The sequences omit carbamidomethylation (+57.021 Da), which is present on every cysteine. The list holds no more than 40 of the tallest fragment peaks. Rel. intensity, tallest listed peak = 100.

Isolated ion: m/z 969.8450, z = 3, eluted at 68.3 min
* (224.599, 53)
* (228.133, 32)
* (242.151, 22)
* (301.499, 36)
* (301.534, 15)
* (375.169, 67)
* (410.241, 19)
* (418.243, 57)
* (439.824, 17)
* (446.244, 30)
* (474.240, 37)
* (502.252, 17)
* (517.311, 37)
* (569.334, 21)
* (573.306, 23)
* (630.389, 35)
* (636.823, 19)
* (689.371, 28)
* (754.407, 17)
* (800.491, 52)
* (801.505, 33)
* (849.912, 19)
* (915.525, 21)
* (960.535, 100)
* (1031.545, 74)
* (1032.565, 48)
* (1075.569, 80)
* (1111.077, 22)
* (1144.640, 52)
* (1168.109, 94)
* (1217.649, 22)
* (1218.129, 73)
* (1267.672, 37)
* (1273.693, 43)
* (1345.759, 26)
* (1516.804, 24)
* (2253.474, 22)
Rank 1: no confident match

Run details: Taxonomy: Streptomyces peucetius subsp. caesius. Peptides were generated by digestion with trypsin. The fragmentation method was HCD, and the measurements were made on Q Exactive HF.